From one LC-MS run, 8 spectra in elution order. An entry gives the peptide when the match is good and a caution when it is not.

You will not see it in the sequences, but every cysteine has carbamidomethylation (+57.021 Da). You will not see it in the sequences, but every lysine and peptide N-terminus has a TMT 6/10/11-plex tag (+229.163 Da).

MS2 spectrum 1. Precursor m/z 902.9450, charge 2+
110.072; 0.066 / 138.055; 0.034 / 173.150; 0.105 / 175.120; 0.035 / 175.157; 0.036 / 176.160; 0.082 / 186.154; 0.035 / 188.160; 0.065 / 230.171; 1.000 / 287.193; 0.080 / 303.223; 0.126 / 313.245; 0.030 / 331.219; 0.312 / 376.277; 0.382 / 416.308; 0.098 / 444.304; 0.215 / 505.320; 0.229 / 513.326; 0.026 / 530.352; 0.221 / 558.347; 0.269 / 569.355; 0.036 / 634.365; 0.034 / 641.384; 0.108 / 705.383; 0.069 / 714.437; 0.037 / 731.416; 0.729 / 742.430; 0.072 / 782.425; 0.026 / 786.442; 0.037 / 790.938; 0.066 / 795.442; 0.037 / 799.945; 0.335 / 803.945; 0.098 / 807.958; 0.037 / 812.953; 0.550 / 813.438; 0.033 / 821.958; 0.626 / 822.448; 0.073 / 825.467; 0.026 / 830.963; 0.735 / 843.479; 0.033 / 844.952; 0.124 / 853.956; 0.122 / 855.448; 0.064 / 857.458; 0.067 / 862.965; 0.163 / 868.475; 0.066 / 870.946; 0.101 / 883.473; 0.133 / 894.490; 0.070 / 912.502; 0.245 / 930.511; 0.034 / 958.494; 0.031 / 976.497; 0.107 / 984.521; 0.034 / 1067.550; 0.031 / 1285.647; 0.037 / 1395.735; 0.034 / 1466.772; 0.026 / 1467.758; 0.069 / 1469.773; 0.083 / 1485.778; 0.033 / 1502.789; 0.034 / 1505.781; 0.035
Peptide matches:
#1 TLNM[Oxidation]TTS[Phospho]PEEK (confidence 0.50)
#2 TLNM[Oxidation]T[Phospho]TSPEEK (confidence 0.30)
#3 TLNM[Oxidation]TT[Phospho]SPEEK (confidence 0.15)
The fragments leave the site open.
Precursor neutral mass: 1803.875 Da
Annotated peaks under the best match: 230.171 -> intact tag, 303.223 -> a1, 331.219 -> b1, 376.277 -> y1, 416.308 -> a2, 444.304 -> b2, 505.320 -> y2, 530.352 -> a3, 558.347 -> b3, 634.365 -> y3, 641.384 -> b4-CH4SO, 705.383 -> b4, 731.416 -> y4, 742.430 -> b5-CH4SO, 843.479 -> b6-CH4SO, 853.956 -> p-H3PO4^2+, 870.946 -> p-CH4SO^2+, 976.497 -> b7-H3PO4

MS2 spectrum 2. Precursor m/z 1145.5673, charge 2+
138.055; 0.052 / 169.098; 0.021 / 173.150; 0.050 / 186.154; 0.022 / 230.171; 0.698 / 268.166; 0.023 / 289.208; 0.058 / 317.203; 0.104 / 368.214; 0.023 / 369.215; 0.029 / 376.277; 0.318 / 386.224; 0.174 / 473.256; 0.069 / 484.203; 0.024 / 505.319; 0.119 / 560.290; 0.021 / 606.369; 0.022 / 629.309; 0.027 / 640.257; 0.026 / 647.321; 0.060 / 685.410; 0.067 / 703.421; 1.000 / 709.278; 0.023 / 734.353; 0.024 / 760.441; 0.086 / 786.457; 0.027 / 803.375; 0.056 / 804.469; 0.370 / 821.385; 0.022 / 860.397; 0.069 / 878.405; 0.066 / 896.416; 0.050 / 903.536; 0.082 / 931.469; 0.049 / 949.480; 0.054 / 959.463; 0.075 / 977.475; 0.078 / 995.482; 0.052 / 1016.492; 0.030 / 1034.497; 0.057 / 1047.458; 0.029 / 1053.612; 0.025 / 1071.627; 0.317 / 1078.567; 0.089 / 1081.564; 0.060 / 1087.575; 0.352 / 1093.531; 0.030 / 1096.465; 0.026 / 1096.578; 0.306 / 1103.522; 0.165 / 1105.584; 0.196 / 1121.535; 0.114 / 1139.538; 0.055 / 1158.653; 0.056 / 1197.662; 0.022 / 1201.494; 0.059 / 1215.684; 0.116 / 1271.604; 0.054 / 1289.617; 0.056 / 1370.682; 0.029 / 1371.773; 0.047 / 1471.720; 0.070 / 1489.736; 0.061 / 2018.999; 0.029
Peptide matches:
#1 SS[Phospho]SSSSSGVGSPAVTPTEK (confidence 0.90)
Modifications: phosphorylation on S2
Matched intensity: 71%
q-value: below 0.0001
Precursor neutral mass: 2289.120 Da
Annotated peaks: 169.098 -> internal PA, 230.171 -> intact tag, 268.166 -> internal PAV, 289.208 -> a1, 317.203 -> b1, 369.215 -> internal PAVT, 376.277 -> y1, 386.224 -> b2-H3PO4, 473.256 -> b3-H3PO4, 484.203 -> b2, 505.319 -> y2, 560.290 -> b4-H3PO4, 606.369 -> y3, 640.257 -> b4-H2O, 647.321 -> b5-H3PO4, 685.410 -> y4-H2O, 703.421 -> y4, 734.353 -> b6-H3PO4, 786.457 -> y5-H2O, 804.469 -> y5, 821.385 -> b7-H3PO4, 878.405 -> b8-H3PO4, 903.536 -> y6, 977.475 -> b9-H3PO4, 1034.497 -> b10-H3PO4, 1053.612 -> y8-H2O, 1071.627 -> y8, 1096.578 -> p-H3PO4^2+, 1121.535 -> b11-H3PO4, 1158.653 -> y9, 1197.662 -> y10-H2O, 1201.494 -> b11-H2O, 1215.684 -> y10, 1289.617 -> b13-H3PO4, 1371.773 -> y12, 1489.736 -> b15-H3PO4

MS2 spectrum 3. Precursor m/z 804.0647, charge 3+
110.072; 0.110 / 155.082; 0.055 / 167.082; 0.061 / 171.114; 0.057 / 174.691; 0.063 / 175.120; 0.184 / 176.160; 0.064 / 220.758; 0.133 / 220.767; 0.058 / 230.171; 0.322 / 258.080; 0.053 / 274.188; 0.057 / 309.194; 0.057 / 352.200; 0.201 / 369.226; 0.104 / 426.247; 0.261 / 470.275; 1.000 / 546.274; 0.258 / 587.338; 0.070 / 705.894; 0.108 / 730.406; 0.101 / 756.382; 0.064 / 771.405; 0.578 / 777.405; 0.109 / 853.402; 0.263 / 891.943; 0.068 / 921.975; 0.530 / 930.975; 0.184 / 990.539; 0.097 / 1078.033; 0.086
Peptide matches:
#1 SGGDTHS[Phospho]PPRGLGPSIDTPPR (confidence 0.65)
#2 SGGDT[Phospho]HSPPRGLGPSIDTPPR (confidence 0.20)
#3 something else (confidence 0.15)
The fragments leave the site open.
Precursor neutral mass: 2409.172 Da
Annotated peaks under the best match: 110.072 -> immonium H, 155.082 -> internal GP, 171.114 -> internal GL, 175.120 -> y1, 230.171 -> intact tag, 352.200 -> y3-NH3, 369.226 -> y3, 470.275 -> y4, 546.274 -> b4, 730.406 -> y14^2+, 771.405 -> p-H3PO4^3+, 853.402 -> b7-H3PO4, 921.975 -> b17-H3PO4^2+

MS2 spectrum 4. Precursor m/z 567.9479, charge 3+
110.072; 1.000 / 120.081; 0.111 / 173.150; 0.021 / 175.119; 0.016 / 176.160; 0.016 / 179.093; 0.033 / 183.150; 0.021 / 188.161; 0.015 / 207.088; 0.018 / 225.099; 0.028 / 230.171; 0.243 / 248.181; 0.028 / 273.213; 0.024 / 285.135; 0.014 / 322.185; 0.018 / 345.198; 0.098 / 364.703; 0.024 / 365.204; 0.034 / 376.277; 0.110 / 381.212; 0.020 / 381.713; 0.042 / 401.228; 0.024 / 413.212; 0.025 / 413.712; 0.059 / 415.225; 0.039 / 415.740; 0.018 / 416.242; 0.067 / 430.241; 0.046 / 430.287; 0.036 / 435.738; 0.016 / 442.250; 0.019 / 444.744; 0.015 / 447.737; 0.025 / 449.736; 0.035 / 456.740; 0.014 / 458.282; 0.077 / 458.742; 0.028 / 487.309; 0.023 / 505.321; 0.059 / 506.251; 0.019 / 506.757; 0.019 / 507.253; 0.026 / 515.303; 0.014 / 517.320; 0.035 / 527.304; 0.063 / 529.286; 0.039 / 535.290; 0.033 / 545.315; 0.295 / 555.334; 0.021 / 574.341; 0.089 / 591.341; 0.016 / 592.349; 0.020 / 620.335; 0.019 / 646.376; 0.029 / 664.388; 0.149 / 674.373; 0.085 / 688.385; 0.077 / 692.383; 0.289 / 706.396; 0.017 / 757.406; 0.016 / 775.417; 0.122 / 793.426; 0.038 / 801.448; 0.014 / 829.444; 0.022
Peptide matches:
#1 DLSFHS[Phospho]NSEK (confidence 0.95)
Modifications: phosphorylation on S6
Matched intensity: 77%
Precursor neutral mass: 1700.822 Da
Annotated peaks: 110.072 -> immonium H, 120.081 -> immonium F, 230.171 -> intact tag, 285.135 -> internal FH, 345.198 -> b1, 376.277 -> y1, 415.225 -> b5^2+, 430.287 -> a2, 449.736 -> b6-H3PO4^2+, 456.740 -> y6-H3PO4^2+, 458.282 -> b2, 487.309 -> y2-H2O, 505.321 -> y2, 506.757 -> b7-H3PO4^2+, 517.320 -> a3, 527.304 -> b3-H2O, 535.290 -> p-H3PO4^3+, 545.315 -> b3, 574.341 -> y3-H2O, 592.349 -> y3, 664.388 -> a4, 674.373 -> b4-H2O, 688.385 -> y4-H2O, 692.383 -> b4, 706.396 -> y4, 775.417 -> y5-H3PO4, 801.448 -> a5, 829.444 -> b5

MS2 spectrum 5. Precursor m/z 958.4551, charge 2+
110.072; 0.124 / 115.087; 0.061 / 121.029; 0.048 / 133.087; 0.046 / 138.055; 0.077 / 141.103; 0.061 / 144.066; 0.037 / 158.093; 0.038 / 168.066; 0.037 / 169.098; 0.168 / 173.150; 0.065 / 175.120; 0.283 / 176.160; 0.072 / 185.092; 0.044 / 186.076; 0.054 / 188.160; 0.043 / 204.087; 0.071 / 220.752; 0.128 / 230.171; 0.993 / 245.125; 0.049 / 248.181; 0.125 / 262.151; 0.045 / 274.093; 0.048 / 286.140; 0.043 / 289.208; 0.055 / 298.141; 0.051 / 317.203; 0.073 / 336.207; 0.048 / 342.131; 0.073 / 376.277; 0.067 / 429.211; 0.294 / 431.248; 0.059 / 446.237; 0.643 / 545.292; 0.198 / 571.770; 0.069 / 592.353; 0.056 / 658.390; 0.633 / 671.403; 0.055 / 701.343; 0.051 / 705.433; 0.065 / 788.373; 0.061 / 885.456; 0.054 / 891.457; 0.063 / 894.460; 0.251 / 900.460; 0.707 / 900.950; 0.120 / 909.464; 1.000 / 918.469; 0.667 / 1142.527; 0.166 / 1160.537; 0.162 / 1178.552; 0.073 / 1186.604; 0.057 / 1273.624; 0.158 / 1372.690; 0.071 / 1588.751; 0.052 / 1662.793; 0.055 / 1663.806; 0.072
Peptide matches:
#1 SGGNSSS[Phospho]SLGDIVPSSR (confidence 0.30)
#2 SGGNSS[Phospho]SSLGDIVPSSR (confidence 0.25)
#3 SGGNSSSS[Phospho]LGDIVPSSR (confidence 0.25)
#4 SGGNS[Phospho]SSSLGDIVPSSR (confidence 0.15)
The fragments leave the site open.
Precursor neutral mass: 1914.896 Da
Annotated peaks under the best match: 158.093 -> y1-NH3, 175.120 -> y1, 185.092 -> internal PS, 230.171 -> intact tag, 245.125 -> y2-NH3, 262.151 -> y2, 286.140 -> internal LGD, 289.208 -> a1, 317.203 -> b1, 429.211 -> y4-NH3, 431.248 -> b3, 446.237 -> y4, 545.292 -> b4, 658.390 -> y6, 701.343 -> b6-H2O, 788.373 -> b7-H3PO4, 909.464 -> p-H3PO4^2+, 1160.537 -> b11-H3PO4, 1186.604 -> y12-H3PO4, 1273.624 -> b12-H3PO4, 1372.690 -> b13-H3PO4

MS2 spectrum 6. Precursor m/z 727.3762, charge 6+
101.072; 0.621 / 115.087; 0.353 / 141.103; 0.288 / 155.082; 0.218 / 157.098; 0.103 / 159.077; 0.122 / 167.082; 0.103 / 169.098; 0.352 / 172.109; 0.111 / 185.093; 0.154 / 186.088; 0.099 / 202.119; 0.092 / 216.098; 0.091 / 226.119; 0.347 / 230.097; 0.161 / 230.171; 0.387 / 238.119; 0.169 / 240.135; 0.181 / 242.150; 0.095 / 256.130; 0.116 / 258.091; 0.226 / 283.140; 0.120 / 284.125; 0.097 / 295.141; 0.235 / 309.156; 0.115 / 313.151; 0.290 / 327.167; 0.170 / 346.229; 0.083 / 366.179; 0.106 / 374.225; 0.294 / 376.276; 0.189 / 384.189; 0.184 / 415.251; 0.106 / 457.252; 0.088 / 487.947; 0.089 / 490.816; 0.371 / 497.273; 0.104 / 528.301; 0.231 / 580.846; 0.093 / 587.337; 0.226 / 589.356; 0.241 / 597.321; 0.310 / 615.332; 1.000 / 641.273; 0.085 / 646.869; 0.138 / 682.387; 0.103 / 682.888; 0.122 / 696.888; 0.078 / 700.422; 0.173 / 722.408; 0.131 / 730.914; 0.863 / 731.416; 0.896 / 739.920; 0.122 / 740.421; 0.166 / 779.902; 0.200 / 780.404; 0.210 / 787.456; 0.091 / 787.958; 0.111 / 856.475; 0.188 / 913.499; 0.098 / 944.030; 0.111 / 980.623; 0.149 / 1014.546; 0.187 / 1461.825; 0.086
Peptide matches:
#1 GSPGSIQGTPCPGTQLGPQPAASPSQLPADQS[Phospho]PHTLRK (confidence 0.90)
Modifications: phosphorylation on S32
Matched intensity: 67%
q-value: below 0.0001
Precursor neutral mass: 4358.214 Da
Annotated peaks: 101.072 -> immonium Q, 230.171 -> intact tag, 238.119 -> internal GTP-H2O, 240.135 -> internal PAA, 256.130 -> internal GTP, 283.140 -> internal GPQ, 284.125 -> internal PAD, 295.141 -> internal PSQ-H2O, 313.151 -> internal PSQ, 327.167 -> internal PAAS, 346.229 -> a2, 374.225 -> b2, 376.276 -> y1, 384.189 -> internal QGTP, 490.816 -> y6^2+, 497.273 -> internal PGTQL, 528.301 -> b4, 587.337 -> a5, 589.356 -> y8-H3PO4^2+, 597.321 -> b5-H2O, 615.332 -> b5, 641.273 -> internal PCPGTQ, 646.869 -> y9-H3PO4^2+, 682.387 -> y10-H3PO4^2+, 682.888 -> y10-H3PO4^2+ isotope, 730.914 -> y11-H3PO4^2+, 731.416 -> y11-H3PO4^2+ isotope, 779.902 -> y11^2+, 780.404 -> y11^2+ isotope, 787.456 -> y12-H3PO4^2+, 787.958 -> y12-H3PO4^2+ isotope, 856.475 -> b7, 913.499 -> b8, 980.623 -> y6, 1014.546 -> b9

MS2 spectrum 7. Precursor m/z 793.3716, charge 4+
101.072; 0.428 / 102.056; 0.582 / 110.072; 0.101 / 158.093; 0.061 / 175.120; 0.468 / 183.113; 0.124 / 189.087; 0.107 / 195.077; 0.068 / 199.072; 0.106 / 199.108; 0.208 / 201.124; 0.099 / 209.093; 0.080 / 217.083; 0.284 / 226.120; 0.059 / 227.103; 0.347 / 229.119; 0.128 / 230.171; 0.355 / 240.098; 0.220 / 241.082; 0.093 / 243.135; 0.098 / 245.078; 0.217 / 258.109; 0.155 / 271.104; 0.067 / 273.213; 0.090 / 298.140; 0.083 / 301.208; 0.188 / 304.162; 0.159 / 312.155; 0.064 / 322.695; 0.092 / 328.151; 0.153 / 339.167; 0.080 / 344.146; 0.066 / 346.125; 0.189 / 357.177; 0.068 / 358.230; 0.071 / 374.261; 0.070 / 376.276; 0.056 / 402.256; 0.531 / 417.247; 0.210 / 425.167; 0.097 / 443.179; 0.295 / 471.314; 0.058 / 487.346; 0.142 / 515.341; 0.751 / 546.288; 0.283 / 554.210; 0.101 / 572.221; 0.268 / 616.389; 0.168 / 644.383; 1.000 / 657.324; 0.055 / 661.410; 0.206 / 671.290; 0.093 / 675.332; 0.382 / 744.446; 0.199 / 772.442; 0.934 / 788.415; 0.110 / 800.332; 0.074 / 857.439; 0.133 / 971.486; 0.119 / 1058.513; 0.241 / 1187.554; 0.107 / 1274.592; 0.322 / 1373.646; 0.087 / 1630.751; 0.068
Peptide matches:
#1 ATLEQPETDEVEQVSESNS[Phospho]IEELER (confidence 0.98)
Modifications: phosphorylation on S19
Matched intensity: 90%
Precursor neutral mass: 3169.457 Da
Annotated peaks: 101.072 -> immonium Q, 102.056 -> immonium E, 158.093 -> y1-NH3, 175.120 -> y1, 189.087 -> internal TD-CO, 199.072 -> internal TD-H2O, 199.108 -> internal PE-CO, 201.124 -> internal EV-CO, 209.093 -> internal PE-H2O, 217.083 -> internal TD, 226.120 -> internal QP, 227.103 -> internal PE, 229.119 -> internal EV, 230.171 -> intact tag, 240.098 -> internal EQ-H2O, 243.135 -> internal LE, 245.078 -> internal DE, 258.109 -> internal EQ, 273.213 -> a1, 301.208 -> b1, 304.162 -> y2, 328.151 -> internal PET, 339.167 -> internal VEQ-H2O, 344.146 -> internal DEV, 346.125 -> internal ETD, 357.177 -> internal VEQ, 374.261 -> a2, 402.256 -> b2, 417.247 -> y3, 443.179 -> internal PETD, 487.346 -> a3, 515.341 -> b3, 546.288 -> y4, 572.221 -> internal PETDE, 616.389 -> a4, 644.383 -> b4, 657.324 -> y5-H2O, 671.290 -> internal PETDEV, 675.332 -> y5, 744.446 -> a5, 772.442 -> b5, 788.415 -> y6, 857.439 -> y7-H3PO4, 971.486 -> y8-H3PO4, 1058.513 -> y9-H3PO4, 1187.554 -> y10-H3PO4, 1274.592 -> y11-H3PO4, 1373.646 -> y12-H3PO4, 1630.751 -> y14-H3PO4

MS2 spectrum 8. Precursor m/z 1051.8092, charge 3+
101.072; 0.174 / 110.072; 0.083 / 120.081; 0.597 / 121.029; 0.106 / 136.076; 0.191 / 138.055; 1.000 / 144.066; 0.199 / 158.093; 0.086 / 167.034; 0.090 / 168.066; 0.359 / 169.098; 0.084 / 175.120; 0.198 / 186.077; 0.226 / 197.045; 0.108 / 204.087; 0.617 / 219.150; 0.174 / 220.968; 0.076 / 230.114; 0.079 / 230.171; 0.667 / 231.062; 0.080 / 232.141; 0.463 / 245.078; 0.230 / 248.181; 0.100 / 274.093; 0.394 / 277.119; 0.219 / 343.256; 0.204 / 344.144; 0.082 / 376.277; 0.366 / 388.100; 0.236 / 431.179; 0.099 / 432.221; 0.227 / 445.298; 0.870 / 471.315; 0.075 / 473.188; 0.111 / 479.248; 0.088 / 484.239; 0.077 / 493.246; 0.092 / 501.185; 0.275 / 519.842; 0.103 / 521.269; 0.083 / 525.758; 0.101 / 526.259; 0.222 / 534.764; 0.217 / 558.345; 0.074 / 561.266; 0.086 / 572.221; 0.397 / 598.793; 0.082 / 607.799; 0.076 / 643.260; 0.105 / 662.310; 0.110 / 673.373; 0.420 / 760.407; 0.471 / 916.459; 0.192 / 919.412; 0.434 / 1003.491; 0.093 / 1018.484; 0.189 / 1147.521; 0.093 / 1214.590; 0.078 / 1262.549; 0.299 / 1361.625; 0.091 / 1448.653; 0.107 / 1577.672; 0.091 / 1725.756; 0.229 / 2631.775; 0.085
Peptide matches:
#1 LQSDSS[Phospho]SSTQVFESVDEVEQTEAEGR (confidence 0.45)
#2 LQSDSSS[Phospho]STQVFESVDEVEQTEAEGR (confidence 0.25)
#3 LQSDSSSS[Phospho]TQVFESVDEVEQTEAEGR (confidence 0.15)
#4 LQSDSSSST[Phospho]QVFESVDEVEQTEAEGR (confidence 0.10)
The fragments leave the site open.
Precursor neutral mass: 3152.406 Da
Annotated peaks under the best match: 101.072 -> immonium Q, 120.081 -> immonium F, 158.093 -> y1-NH3, 175.120 -> y1, 230.171 -> intact tag, 232.141 -> y2, 343.256 -> b1, 344.144 -> internal VDE, 431.179 -> internal ESVD, 432.221 -> y4, 471.315 -> b2, 473.188 -> internal DEVE, 558.345 -> b3, 561.266 -> y5, 662.310 -> y6, 673.373 -> b4, 760.407 -> b5, 916.459 -> b7-H3PO4, 919.412 -> y8, 1003.491 -> b8-H3PO4, 1018.484 -> y9, 1147.521 -> y10, 1262.549 -> y11, 1361.625 -> y12, 1448.653 -> y13

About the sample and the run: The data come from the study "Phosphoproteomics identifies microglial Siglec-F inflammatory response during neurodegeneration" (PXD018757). Material from Mus musculus was analysed. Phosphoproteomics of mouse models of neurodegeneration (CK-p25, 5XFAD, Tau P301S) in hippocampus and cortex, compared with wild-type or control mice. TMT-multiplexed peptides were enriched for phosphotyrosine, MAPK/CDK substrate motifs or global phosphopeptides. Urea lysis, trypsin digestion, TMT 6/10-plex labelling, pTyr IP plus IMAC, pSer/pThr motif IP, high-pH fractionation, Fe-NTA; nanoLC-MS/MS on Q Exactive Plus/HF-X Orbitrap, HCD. Enzyme used for proteolysis: trypsin. Ion dissociation was performed by HCD.